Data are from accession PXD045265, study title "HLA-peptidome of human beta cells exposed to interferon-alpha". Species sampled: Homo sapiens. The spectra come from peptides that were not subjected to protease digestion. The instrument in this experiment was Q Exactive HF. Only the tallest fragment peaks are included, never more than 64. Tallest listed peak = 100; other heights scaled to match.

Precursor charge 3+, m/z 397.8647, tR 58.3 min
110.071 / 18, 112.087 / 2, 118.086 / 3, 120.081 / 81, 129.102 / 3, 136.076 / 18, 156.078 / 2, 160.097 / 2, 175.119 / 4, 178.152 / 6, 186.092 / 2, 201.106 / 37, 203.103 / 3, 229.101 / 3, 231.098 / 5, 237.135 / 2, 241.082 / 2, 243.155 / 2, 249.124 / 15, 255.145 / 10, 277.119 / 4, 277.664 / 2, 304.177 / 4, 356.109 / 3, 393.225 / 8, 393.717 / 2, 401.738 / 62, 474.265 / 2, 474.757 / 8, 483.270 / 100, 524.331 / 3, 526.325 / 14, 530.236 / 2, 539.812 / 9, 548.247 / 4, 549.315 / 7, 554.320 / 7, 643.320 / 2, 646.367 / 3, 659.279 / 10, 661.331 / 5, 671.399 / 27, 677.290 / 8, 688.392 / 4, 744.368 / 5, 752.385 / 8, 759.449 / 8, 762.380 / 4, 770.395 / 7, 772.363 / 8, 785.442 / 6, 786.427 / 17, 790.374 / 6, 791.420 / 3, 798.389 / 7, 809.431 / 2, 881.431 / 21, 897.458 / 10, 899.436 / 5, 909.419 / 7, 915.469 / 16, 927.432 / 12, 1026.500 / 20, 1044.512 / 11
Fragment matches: 118.09 (y1), 255.15 (y2), 524.33 (y4), 671.40 (y5), 786.43 (y6), 393.72 (y6++), 915.47 (y7), 1044.51 (y8), 277.12 (b2), 237.14 (y2-H2O), 897.46 (y7-H2O), 1026.50 (y8-H2O), 249.12 (a2), 548.25 (internal EDFR), 554.32 (internal FRIH), 110.07 (H immonium), 112.09 (R-NH3 immonium), 120.08 (F immonium)
Candidates, best first:
  FEEDFRIHV, probability 0.99
PTMs: none
Chemical formula: C55H78N14O16
Mass error: +0.2 ppm
Share of listed intensity explained: 36%
Cleavages seen: 7 of 8
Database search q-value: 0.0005
Protein: Striatin-interacting protein 1 (STRIP1, Q5VSL9)
Position in protein: 101-109